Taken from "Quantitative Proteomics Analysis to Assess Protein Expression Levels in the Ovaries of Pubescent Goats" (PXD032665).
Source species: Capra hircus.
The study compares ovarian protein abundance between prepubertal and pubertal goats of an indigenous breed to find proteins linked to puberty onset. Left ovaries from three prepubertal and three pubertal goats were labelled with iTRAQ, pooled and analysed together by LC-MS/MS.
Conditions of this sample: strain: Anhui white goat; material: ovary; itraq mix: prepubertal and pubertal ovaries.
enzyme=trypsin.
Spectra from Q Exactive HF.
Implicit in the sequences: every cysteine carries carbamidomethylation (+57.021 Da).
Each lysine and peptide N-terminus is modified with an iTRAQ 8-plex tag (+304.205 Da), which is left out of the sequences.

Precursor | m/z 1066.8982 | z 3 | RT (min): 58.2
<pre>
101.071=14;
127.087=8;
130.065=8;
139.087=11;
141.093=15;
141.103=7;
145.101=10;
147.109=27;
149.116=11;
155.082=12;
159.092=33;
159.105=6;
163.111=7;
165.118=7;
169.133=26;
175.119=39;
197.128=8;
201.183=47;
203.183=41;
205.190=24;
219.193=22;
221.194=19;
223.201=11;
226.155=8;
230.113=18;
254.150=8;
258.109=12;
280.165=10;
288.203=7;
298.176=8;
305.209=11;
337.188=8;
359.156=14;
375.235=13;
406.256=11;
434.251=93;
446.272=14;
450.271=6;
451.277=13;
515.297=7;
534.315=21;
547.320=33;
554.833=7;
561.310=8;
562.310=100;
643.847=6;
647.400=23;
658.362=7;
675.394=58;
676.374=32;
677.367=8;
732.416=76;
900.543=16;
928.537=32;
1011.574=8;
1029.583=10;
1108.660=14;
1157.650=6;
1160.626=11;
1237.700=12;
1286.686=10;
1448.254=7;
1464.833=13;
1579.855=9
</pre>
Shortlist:
- EQLGPVTQEFWDNLEKETASLR, confident, 99%
PTMs: only the fixed ones | Molecular formula: C128[13C]14H224N36[15N]2O45 | Theoretical neutral mass: 3197.6818 Da | Precursor mass error: -2.8 ppm | Share of listed intensity explained: 67% | Bond coverage: 17 of 21 | Precursor neutral mass: 3197.673 Da | Residues the ladder does not order: P5-V6, F10-W11, N13-L14, K16-E17
Explained peaks: y1 (175.12), y2 (288.20), y3 (375.24), y4 (446.27), y5 (547.32), y7 (1108.66), y7^2 (554.83), y8 (1237.70), y10 (1464.83), y11 (1579.86), b1 (434.25), b2 (562.31), b3 (675.39), b4 (732.42), b6 (928.54), b7 (1029.58), b8 (1157.65), b9 (1286.69), b3-NH3 (658.36), b7-H2O (1011.57), a1 (406.26), a2 (534.32), a3 (647.40), a6 (900.54), GP-CO internal (127.09), GP internal (155.08), PV-CO internal (169.13), PV internal (197.13), TQ internal (230.11), GPV internal (254.15), QE internal (258.11), PVT-H2O internal (280.17), PVT internal (298.18), TQE internal (359.16), imm(Q) (101.07), imm(W) (159.09)